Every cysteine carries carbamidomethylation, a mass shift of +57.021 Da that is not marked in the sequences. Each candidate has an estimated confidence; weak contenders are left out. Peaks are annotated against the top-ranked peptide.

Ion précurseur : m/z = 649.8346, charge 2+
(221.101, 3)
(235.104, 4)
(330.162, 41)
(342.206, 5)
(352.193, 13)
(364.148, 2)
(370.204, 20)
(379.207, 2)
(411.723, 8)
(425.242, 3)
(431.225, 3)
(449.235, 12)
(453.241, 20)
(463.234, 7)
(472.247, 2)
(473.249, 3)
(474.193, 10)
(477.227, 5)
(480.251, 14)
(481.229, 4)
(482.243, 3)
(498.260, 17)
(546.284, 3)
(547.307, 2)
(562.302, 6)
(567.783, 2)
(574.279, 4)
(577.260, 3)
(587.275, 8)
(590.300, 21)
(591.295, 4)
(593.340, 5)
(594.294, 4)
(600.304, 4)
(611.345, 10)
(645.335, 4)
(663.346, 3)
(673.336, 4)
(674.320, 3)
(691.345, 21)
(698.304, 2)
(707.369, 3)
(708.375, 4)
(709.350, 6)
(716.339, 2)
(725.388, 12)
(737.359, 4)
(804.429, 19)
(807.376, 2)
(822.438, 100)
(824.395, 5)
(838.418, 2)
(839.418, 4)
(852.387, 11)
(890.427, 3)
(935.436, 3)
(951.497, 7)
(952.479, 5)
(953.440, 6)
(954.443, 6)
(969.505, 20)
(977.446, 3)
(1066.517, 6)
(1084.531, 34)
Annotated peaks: 822.438 is y7; 330.162 is b3; 1084.531 is y9; 691.345 is internal PNIQHT; 590.300 is y10-H2O²⁺; 969.505 is y8; 453.241 is internal PNIQ; 370.204 is y3; 804.429 is y7-H2O; 498.260 is y4; 480.251 is y4-H2O; 352.193 is y3-H2O; 725.388 is y6; 449.235 is a4; 611.345 is y5; 474.193 is internal DFPN; 411.723 is y7²⁺; 951.497 is y8-H2O; 1066.517 is b9; 593.340 is y5-H2O; 477.227 is b4; 952.479 is y8-NH3; 481.229 is y4-NH3; 574.279 is b5; 546.284 is a5; 707.369 is y6-H2O; 379.207 is internal IQH; 472.247 is internal FPNI
Possible peptides:
#1 TLDFPNIQHTL: 99%
Formula: C59H91N15O18
Monoisotopic mass: 1297.6667 Da
Precursor mass error: -9.2 ppm
Bonds covered: 8 of 10
Precursor neutral mass: 1297.655 Da
Stretches of unproven order: T1-L2, T10-L11

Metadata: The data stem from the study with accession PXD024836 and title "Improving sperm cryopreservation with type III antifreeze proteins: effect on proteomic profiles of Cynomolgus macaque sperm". Washed sperm were sonicated in lysis buffer, and protein was quantified by BCA and digested with trypsin. Peptides were separated on a 25 cm C18 column with a nanoElute UHPLC and analysed label-free on a timsTOF Pro in PASEF mode. Sample details: organism: Macaca fascicularis; material: sperm. Digestion was done with trypsin. Mass spectrometer used: timsTOF Pro.